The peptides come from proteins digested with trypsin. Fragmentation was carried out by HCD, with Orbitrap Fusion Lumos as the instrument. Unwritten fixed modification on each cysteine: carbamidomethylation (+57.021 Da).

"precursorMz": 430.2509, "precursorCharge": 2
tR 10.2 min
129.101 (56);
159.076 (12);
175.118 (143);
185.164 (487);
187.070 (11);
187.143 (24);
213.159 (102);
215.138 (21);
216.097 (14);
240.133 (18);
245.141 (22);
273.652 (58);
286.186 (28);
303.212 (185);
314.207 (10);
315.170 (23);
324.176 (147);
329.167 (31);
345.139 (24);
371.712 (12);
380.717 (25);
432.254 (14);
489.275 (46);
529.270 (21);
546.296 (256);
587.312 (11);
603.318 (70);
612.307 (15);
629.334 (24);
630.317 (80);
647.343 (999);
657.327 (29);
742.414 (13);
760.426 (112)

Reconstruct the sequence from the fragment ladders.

The 2+ precursor ion, m/z 430.2509, has neutral mass 858.487 Da.

From a start of water plus a proton (19.018), the y ions read from the C-terminal end:
y1 175.118: +156.100 = R
y2 303.212: +128.094 = K
y3 432.254: +129.042 = E
y4 489.275: +57.021 = G
y5 546.296: +57.021 = G
y6 647.343: +101.047 = T
y7 760.426: +113.083 = L/I
Between the last y ion and the whole peptide (MH+): 99.07 = V

b ions in order from the N-terminus, measured from a proton (1.007):
b2 213.159: +212.152 = a gap (could be L/I + V, in either order)
b3 314.207: +101.048 = T

Assigned peptide VITGGEKR, theoretical mass 858.492 Da. The ladders do not distinguish L from I.

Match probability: 99%
Fragment assignments:
ion	m/z
internal TG	159.076
y1	175.118
a2	185.164
internal GE	187.070
internal IT-CO	187.143
b2	213.159
internal IT	215.138
internal TGG	216.097
y4^2	245.141
y5^2	273.652
y2-NH3	286.186
y2	303.212
b3	314.207
y6-H2O^2	315.170
y6^2	324.176
internal TGGE	345.139
y7-H2O^2	371.712
y7^2	380.717
y3	432.254
y4	489.275
y5-NH3	529.270
y5	546.296
y6-H2O	629.334
y6-NH3	630.317
y6	647.343
y7-H2O	742.414
y7	760.426